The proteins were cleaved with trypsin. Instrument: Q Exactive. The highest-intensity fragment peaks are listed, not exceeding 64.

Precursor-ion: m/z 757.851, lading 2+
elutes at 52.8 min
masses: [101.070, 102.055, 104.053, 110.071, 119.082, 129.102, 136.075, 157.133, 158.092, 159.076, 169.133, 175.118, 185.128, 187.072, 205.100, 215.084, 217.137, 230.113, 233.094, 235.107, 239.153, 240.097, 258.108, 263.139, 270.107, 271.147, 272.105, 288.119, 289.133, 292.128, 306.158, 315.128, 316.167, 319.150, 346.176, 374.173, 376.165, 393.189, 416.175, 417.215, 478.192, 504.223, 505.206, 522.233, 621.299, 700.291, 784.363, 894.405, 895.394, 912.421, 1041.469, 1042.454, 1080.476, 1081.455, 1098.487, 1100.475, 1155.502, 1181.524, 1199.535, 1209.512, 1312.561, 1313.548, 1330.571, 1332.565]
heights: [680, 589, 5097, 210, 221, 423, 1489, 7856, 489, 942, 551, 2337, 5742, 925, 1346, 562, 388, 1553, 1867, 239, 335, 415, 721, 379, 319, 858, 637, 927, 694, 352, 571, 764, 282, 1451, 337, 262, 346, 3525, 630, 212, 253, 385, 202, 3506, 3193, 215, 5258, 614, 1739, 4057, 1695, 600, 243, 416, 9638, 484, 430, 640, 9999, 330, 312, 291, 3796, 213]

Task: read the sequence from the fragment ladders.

Charge 2+ and m/z 757.851 put the neutral mass of the precursor at 1513.687 Da.

With water plus a proton (19.018) as the starting point, the y ladder from the C-terminus reads:
y1 175.118: +156.100 = R
y2 306.158: +131.040 = M
y3 393.189: +87.031 = S
y4 522.233: +129.044 = E
y5 621.299: +99.066 = V
y6 784.363: +163.064 = Y
y7 912.421: +128.058 = Q
y8 1041.469: +129.048 = E
y9 1098.487: +57.018 = G
y10 1199.535: +101.048 = T
y11 1330.571: +131.036 = M
What remains between the final y ion and the whole peptide (MH+)? 184.12 = tentatively A + L/I, order unknown

Stepping through the b ions from the N-terminus, beginning from a proton (1.007):
b2 185.128: +184.121 = tentatively A + L/I, order unknown
b3 316.167: +131.039 = M
b4 417.215: +101.048 = T
b? 894.405: +477.190 = a gap of unknown composition

Partial sequence: (184.121 Da)MTGEQYVESMR.

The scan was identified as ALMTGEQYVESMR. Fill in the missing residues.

AL weighs 184.121, for the gap of 184.121.
Total: 1513.691 Da calculated, 1513.687 Da from the precursor.

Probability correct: 99%
Assigned peaks:
y10	1199.535
y9	1098.487
a2	157.133
b2	185.128
y6	784.363
imm. M	104.053
y7	912.421
y11	1330.571
y3	393.189
y4	522.233
y5	621.299
y1	175.118
int. MT	233.094
y7-NH3	895.394
y8	1041.469
int. EQ-CO	230.113
imm. Y	136.075
int. MT-CO	205.100
int. TG	159.076
int. TGE	288.119
int. GE	187.072
int. GEQ	315.128
int. EQ	258.108
y2-NH3	289.133
imm. Q	101.070
y10-H2O	1181.524
int. TGEQ	416.175
b8	894.405
imm. E	102.055
y2	306.158
int. MT-H2O	215.084
y1-NH3	158.092
y9-NH3	1081.455
int. EQ-H2O	240.097
y4-H2O	504.223
int. YV	263.139
int. QY	292.128
y3-NH3	376.165
int. LMT	346.176
int. TGE-H2O	270.107
y11-H2O	1312.561
y11-NH3	1313.548
b3	316.167
int. GEQY	478.192
y9-H2O	1080.476
b4	417.215
y4-NH3	505.206